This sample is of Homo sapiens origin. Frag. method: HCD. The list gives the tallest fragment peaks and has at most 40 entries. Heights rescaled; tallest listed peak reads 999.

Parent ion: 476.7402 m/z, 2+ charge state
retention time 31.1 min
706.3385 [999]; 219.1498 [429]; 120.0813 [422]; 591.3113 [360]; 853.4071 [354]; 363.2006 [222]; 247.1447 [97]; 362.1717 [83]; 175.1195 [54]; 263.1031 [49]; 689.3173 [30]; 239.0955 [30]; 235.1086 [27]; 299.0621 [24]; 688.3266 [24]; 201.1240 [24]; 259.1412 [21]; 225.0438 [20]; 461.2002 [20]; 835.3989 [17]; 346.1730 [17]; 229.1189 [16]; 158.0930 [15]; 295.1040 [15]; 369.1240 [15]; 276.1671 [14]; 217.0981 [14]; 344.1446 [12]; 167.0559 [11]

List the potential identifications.
VFDLDSTR
Reliability: near certain

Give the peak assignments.
120.0813 [imm(F)], 158.0930 [y1-NH3+], 175.1195 [y1+], 201.1240 [int DL-CO], 219.1498 [a2+], 229.1189 [int DL], 235.1086 [int FD-CO], 247.1447 [b2+], 259.1412 [y2-NH3+], 263.1031 [int FD], 276.1671 [y2+], 344.1446 [int DLD], 346.1730 [y3-NH3+], 362.1717 [b3+], 363.2006 [y3+], 461.2002 [y4-NH3+], 591.3113 [y5+], 688.3266 [y6-H2O+], 689.3173 [y6-NH3+], 706.3385 [y6+], 835.3989 [y7-H2O+], 853.4071 [y7+]

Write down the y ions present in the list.
y1, y2, y3, y5, y6 and y7.

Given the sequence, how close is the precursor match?
The computed m/z is 476.7404; the error is therefore -0.3 ppm.

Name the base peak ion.
Ion y6+ is the peak at m/z 706.3385: the last 6 residues (DLDSTR), charge 1+.

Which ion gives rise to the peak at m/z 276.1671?
Ion y2+ is the peak at m/z 276.1671: the last 2 residues (TR), charge 1+.